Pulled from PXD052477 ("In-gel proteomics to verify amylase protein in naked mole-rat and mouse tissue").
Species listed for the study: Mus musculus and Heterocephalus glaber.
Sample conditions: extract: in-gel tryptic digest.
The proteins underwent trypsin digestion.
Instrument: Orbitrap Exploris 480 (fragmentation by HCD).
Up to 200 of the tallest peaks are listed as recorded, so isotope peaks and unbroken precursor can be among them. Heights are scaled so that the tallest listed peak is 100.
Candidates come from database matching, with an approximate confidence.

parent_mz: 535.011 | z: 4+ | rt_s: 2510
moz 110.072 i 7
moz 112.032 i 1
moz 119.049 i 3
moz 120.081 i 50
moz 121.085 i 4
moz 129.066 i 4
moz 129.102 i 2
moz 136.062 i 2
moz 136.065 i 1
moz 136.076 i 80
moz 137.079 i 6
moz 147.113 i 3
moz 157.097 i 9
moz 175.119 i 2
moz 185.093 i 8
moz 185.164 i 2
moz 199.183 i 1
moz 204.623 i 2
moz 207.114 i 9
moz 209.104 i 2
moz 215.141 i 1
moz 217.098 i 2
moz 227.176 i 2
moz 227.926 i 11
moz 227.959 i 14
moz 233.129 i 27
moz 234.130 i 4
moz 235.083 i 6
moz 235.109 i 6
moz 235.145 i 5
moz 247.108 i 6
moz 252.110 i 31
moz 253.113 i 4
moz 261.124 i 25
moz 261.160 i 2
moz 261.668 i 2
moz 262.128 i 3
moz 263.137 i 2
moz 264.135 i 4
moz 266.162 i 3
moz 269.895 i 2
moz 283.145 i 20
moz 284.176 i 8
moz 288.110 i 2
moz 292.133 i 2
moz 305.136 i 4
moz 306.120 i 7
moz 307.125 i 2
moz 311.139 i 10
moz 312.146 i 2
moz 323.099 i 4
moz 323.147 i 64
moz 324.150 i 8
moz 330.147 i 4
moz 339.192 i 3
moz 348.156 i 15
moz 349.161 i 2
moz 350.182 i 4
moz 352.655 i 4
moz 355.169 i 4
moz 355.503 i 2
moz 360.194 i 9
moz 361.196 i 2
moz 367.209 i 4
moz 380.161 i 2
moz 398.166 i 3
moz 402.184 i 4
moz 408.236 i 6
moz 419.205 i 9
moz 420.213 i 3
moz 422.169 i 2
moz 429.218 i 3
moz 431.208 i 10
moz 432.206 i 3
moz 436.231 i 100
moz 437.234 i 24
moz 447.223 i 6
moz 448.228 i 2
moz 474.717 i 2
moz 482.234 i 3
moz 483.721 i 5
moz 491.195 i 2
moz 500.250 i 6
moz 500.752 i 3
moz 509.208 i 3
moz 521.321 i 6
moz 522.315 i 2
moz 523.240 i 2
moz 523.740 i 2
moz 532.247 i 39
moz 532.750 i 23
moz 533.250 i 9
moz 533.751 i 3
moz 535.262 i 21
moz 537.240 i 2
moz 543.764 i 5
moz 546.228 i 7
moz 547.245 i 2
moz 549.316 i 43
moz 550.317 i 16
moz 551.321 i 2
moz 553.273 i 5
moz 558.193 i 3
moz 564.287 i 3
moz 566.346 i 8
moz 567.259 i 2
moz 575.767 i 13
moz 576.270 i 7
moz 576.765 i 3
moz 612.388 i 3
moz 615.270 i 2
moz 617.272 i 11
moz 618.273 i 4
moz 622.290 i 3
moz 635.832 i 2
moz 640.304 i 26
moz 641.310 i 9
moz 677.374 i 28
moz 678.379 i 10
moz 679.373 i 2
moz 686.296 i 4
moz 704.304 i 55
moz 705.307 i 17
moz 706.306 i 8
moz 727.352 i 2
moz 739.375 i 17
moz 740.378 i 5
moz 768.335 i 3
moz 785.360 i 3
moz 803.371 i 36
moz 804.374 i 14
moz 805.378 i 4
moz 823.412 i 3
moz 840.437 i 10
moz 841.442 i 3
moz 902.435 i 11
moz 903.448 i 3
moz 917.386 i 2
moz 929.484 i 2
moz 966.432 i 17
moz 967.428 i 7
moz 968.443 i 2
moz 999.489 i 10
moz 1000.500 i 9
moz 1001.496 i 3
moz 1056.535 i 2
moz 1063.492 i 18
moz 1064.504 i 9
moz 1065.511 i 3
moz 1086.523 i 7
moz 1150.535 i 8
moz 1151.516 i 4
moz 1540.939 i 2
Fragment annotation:
436.23  b(4)
136.08  Imm-Y
323.15  b(3)
704.30  y(6)
120.08  Imm-F
549.32  b(5)
532.25  y(9) 2+
803.37  y(7)
252.11  b(2)
677.37  b(6)
233.13  internal PY-CO
640.30  y(6)-CH4SO
261.12  internal PY
437.23  b(4) M+1
532.75  y(9) 2+ M+1
283.15  internal YF-CO
1063.49  y(9)
705.31  y(6) M+1
739.38  y(7)-CH4SO
966.43  y(8)
550.32  b(5) M+1
348.16  internal SPY
804.37  y(7) M+1
575.77  y(10) 2+
902.44  y(8)-CH4SO
617.27  y(5)
311.14  internal YF
999.49  y(9)-CH4SO
431.21  y(3)
678.38  b(6) M+1
840.44  b(7)
360.19  internal PYV
1064.50  y(9) M+1
533.25  y(9) 2+ M+2
641.31  y(6)-CH4SO M+1
207.11  internal FS-CO
157.10  internal SP-CO
1000.50  y(9)-CH4SO M+1
419.21  b(4)-NH3
324.15  b(3) M+1
706.31  y(6) M+2
185.09  internal SP
284.18  y(2)
1150.54  y(10)
546.23  y(4)
576.27  y(10) 2+ M+1
967.43  y(8) M+1
110.07  Imm-H
1086.52  y(10)-CH4SO
306.12  b(3)-NH3
137.08  Imm-Y M+1
447.22  internal SPYV
408.24  a(4)
235.11  internal FS
235.08  b(2)-NH3
521.32  a(5)
500.25  y(9)-CH4SO 2+
543.76  y(10)-CH4SO 2+
740.38  y(7)-CH4SO M+1
235.15  internal YV-CO
553.27  y(5)-CH4SO
483.72  y(8) 2+
618.27  y(5) M+1
686.30  y(6)-H2O
234.13  internal PY-CO M+1
805.38  y(7) M+2
305.14  b(3)-H2O
330.15  internal SPY-H2O
402.18  y(7) 2+
355.17  y(9) 3+
121.09  Imm-F M+1
253.11  b(2) M+1
367.21  y(3)-CH4SO
352.66  y(6) 2+
823.41  b(7)-NH3
147.11  y(1)
841.44  b(7) M+1
262.13  internal PY M+1
482.23  y(4)-CH4SO
339.19  b(6) 2+
500.75  y(9)-CH4SO 2+ M+1
1065.51  y(9) M+2
420.21  b(4)-NH3 M+1
266.16  y(2)-H2O
533.75  y(9) 2+ M+3
785.36  y(7)-H2O
1001.50  y(9)-CH4SO M+2
523.24  y(9)-H2O 2+
129.10  y(1)-H2O
551.32  b(5) M+2
523.74  y(9)-H2O 2+ M+1
349.16  internal SPY M+1
474.72  y(8)-H2O 2+
1056.54  b(9)-H2O
448.23  internal SPYV M+1
361.20  internal PYV M+1
217.10  internal FS-H2O
209.10  internal HA
307.13  b(3)-NH3 M+1
227.18  internal LI
263.14  internal YV
355.50  y(9) 3+ M+1
Proposed sequence: NHALIQYFSPYVSADM(ox)HK
Match confidence: firm
Other contenders: -
Mods: oxidation on M16 | Elemental formula: C97H141N25O28S | Calculated mass: 2136.0099 Da | Backbone bonds with an ion: 16 of 17